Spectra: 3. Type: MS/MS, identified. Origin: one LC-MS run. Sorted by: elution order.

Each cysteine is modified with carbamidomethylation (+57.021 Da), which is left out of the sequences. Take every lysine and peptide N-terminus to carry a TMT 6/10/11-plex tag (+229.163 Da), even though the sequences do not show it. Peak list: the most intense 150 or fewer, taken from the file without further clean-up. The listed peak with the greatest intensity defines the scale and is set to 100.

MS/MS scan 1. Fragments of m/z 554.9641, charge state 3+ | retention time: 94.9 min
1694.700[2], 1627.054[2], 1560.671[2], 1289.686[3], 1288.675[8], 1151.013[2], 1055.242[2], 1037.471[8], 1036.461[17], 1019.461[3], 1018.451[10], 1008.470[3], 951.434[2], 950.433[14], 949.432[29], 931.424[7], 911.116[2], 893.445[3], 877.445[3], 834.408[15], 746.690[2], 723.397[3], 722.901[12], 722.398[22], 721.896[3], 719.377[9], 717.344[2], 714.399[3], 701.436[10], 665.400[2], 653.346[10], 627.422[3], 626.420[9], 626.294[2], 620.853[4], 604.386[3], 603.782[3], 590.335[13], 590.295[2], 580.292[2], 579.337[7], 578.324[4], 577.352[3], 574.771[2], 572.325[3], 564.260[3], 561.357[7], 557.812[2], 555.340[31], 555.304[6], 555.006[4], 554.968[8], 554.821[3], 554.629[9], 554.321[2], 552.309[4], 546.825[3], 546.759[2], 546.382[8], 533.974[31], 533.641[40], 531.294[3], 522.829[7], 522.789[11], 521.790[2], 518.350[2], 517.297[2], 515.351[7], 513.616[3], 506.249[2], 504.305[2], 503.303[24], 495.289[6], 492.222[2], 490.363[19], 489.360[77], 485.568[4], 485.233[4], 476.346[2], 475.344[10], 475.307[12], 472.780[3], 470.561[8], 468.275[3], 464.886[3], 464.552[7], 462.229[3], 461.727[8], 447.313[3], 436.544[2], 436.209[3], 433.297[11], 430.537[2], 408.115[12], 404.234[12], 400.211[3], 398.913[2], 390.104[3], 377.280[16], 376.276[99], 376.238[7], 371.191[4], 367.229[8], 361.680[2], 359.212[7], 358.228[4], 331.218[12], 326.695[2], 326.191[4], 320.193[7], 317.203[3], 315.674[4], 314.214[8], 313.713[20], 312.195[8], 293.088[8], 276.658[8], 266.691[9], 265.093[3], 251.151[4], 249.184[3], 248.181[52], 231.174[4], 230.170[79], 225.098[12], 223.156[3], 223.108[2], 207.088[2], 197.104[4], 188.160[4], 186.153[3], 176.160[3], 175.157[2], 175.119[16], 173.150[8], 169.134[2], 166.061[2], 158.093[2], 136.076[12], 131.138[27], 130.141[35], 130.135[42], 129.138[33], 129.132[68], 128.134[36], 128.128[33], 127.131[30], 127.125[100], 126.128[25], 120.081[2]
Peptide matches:
- SSVSEDDSHLK as its M+1 isotope (prob. 99%)
Bonds covered: 10 of 10
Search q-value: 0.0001
Identified fragments:
126.13 → tag reporter
127.13 → tag reporter
127.13 → tag reporter
128.13 → tag reporter
128.13 → tag reporter
129.13 → tag reporter
129.14 → tag reporter
130.14 → tag reporter
130.14 → tag reporter
131.14 → tag reporter
230.17 → whole tag
231.17 → whole tag M+1
313.71 → y3(2+)
314.21 → y3(2+) M+1
317.20 → b1
376.24 → a2
376.28 → y1
377.28 → y1 M+1
404.23 → b2
475.31 → a3
489.36 → y2
490.36 → y2 M+1
503.30 → b3
504.31 → b3 M+1
554.63 → precursor(3+)
554.97 → precursor(3+) M+1
555.30 → precursor(3+) M+2
572.33 → b4-H2O
580.29 → y8(2+)
590.34 → b4
626.42 → y3
627.42 → y3 M+1
719.38 → b5
834.41 → b6
931.42 → b7-H2O
949.43 → b7
950.43 → b7 M+1
951.43 → b7 M+2
1008.47 → a8
1018.45 → b8-H2O
1019.46 → b8-H2O M+1
1036.46 → b8
1037.47 → b8 M+1

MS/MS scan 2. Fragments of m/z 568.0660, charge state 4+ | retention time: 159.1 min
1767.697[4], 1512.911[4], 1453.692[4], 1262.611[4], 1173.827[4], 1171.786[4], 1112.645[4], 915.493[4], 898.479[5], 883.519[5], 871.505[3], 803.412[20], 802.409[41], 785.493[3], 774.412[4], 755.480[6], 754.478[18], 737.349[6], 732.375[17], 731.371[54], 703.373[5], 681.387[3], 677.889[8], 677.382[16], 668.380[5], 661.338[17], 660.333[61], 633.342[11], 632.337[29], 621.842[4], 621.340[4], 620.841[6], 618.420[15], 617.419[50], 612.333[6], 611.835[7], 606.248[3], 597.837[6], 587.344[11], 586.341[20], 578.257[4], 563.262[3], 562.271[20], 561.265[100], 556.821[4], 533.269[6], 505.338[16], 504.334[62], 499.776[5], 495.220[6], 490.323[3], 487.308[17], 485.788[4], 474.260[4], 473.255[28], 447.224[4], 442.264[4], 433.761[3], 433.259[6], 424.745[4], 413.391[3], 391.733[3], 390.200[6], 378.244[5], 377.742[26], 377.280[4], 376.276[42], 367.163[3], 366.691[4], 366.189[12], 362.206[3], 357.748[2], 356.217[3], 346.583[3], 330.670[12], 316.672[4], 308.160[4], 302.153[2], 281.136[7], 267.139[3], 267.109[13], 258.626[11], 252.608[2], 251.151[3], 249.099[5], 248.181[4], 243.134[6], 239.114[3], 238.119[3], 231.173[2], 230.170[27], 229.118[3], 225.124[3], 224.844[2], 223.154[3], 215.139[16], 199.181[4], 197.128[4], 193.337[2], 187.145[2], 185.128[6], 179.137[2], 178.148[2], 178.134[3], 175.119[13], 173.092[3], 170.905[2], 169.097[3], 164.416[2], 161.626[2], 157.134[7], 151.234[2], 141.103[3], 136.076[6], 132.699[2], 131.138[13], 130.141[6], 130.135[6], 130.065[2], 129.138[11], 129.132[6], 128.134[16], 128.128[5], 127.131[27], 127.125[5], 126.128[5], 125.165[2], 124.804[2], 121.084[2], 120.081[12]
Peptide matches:
- CGNVAAILELDEHLQK as its M+1 isotope (prob. 99%)
Bonds covered: 14 of 15
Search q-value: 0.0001
Identified fragments:
126.13 → tag reporter
127.13 → tag reporter
127.13 → tag reporter
128.13 → tag reporter
128.13 → tag reporter
129.13 → tag reporter
129.14 → tag reporter
130.14 → tag reporter
130.14 → tag reporter
131.14 → tag reporter
157.13 → int AI-CO
185.13 → int AI
215.14 → int LE-CO
223.15 → int HL-CO
225.12 → int LE-H2O
229.12 → int LD
230.17 → whole tag
231.17 → whole tag M+1
239.11 → int EH-CO
243.13 → int LE
249.10 → int EH-H2O
251.15 → int HL
267.11 → int EH
356.22 → int ILE
362.21 → a1
376.28 → y1
377.28 → y1 M+1
377.74 → y4(2+)
378.24 → y4(2+) M+1
390.20 → b1
433.26 → y5-H2O(2+)
433.76 → y5-H2O(2+) M+1
442.26 → y5(2+)
447.22 → b2
487.31 → y2-NH3
495.22 → int LDEH
499.78 → y6(2+)
504.33 → y2
505.34 → y2 M+1
533.27 → a3
561.27 → b3
562.27 → b3 M+1
611.84 → y8-H2O(2+)
612.33 → y8-H2O(2+) M+1
617.42 → y3
618.42 → y3 M+1
620.84 → y8(2+)
621.34 → y8(2+) M+1
621.84 → y8(2+) M+2
632.34 → a4
633.34 → a4 M+1
660.33 → b4
661.34 → b4 M+1
668.38 → y9-H2O(2+)
677.38 → y9(2+)
677.89 → y9(2+) M+1
703.37 → a5
731.37 → b5
732.38 → b5 M+1
754.48 → y4
755.48 → y4 M+1
774.41 → a6
802.41 → b6
803.41 → b6 M+1
883.52 → y5
915.49 → b7

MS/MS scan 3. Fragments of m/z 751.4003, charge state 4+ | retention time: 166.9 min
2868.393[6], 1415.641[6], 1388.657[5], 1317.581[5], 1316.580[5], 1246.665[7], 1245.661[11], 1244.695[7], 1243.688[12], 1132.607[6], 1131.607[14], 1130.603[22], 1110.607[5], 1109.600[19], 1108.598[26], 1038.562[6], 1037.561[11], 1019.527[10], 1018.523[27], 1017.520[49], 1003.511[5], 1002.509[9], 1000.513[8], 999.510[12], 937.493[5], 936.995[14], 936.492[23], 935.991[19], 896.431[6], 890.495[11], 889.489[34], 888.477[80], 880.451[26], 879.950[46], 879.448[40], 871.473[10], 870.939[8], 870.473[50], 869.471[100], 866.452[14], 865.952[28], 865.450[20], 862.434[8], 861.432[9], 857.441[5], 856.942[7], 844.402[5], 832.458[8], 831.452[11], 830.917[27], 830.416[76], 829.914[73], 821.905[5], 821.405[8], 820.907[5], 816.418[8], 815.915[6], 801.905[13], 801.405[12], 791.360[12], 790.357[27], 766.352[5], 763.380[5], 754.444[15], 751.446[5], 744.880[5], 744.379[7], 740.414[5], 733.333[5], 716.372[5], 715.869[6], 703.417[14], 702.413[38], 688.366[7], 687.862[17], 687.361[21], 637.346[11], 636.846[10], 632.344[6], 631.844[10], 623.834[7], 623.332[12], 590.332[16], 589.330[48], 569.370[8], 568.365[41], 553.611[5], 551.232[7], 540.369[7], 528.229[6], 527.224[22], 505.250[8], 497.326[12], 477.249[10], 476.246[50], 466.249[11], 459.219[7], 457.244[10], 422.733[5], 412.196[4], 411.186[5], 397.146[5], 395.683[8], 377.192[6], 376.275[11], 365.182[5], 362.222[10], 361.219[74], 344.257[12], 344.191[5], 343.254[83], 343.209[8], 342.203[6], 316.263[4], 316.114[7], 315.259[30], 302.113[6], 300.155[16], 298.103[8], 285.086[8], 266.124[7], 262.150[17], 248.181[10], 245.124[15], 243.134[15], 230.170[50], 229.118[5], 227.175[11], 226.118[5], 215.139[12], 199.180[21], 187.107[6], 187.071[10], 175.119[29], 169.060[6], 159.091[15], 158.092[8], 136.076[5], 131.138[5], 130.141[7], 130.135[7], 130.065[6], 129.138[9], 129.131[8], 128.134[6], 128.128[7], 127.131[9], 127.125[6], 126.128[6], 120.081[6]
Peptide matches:
- LPGAWDPAAHQGGNGVLLEGELIDVSR as its M+2 isotope (prob. 99%)
Bonds covered: 24 of 26
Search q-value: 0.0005
Identified fragments:
126.13 → tag reporter
127.13 → tag reporter
127.13 → tag reporter
128.13 → tag reporter
128.13 → tag reporter
129.13 → tag reporter
129.14 → tag reporter
130.14 → tag reporter
130.14 → tag reporter
131.14 → tag reporter
158.09 → y1-NH3
159.09 → imm(W)
169.06 → int EG-H2O
175.12 → y1
187.07 → int EG
187.11 → int VS
199.18 → int LL-CO
215.14 → int LE-CO
226.12 → int PGA
227.18 → int LL
229.12 → int ID
230.17 → whole tag
243.13 → int LE
245.12 → y2-NH3
262.15 → y2
266.12 → int HQ
298.10 → int EGE-H2O
300.16 → int LEG
302.11 → int WD
315.26 → a1
316.11 → int EGE
316.26 → a1 M+1
342.20 → int LID
343.21 → y3-H2O
343.25 → b1
344.19 → y3-NH3
344.26 → b1 M+1
361.22 → y3
362.22 → y3 M+1
377.19 → int PAAH
412.20 → int PGAW
459.22 → y4-NH3
476.25 → y4
477.25 → y4 M+1
497.33 → b3
505.25 → int PAAHQ
527.22 → int PGAWD
528.23 → int PGAWD M+1
540.37 → a4
568.37 → b4
569.37 → b4 M+1
589.33 → y5
590.33 → y5 M+1
623.33 → b10(2+)
623.83 → b10(2+) M+1
687.36 → b11(2+)
687.86 → b11(2+) M+1
688.37 → b11(2+) M+2
702.41 → y6
703.42 → y6 M+1
715.87 → b12(2+)
716.37 → b12(2+) M+1
744.38 → b13(2+)
744.88 → b13(2+) M+1
754.44 → b5
801.41 → b14(2+)
801.91 → b14(2+) M+1
820.91 → b15-H2O(2+)
821.41 → b15-NH3(2+)
821.91 → b15-NH3(2+) M+1
829.91 → b15(2+)
830.42 → b15(2+) M+1
830.92 → b15(2+) M+2
831.45 → y7
832.46 → y7 M+1
869.47 → b6
870.47 → b6 M+1
870.94 → b16-NH3(2+)
871.47 → b6 M+2
879.45 → b16(2+)
879.95 → b16(2+) M+1
880.45 → b16(2+) M+2
888.48 → y8
935.99 → b17(2+)
936.49 → b17(2+) M+1
937.00 → b17(2+) M+2
937.49 → b17(2+) M+3
999.51 → y9-H2O
1000.51 → y9-H2O M+1
1017.52 → y9
1018.52 → y9 M+1
1019.53 → y9 M+2
1037.56 → b8
1038.56 → b8 M+1
1108.60 → b9
1109.60 → b9 M+1
1110.61 → b9 M+2
1130.60 → y10
1131.61 → y10 M+1
1132.61 → y10 M+2
1243.69 → y11
1244.70 → y11 M+1
1245.66 → b10
1246.67 → b10 M+1

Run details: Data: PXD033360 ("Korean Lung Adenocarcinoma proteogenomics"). Material from Homo sapiens was analysed. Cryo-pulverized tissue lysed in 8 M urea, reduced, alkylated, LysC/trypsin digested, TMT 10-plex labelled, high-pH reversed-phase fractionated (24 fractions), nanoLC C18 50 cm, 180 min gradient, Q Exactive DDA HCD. Recorded for this sample: material: lung tissue; clinical group: never-smoker lung adenocarcinoma without EGFR or ALK alteration; extract: tryptic peptides, high-pH reversed-phase fraction, global proteome; fraction: 17. Digestion of the proteins employed trypsin. MS2 spectra: HCD, acquired on Q Exactive.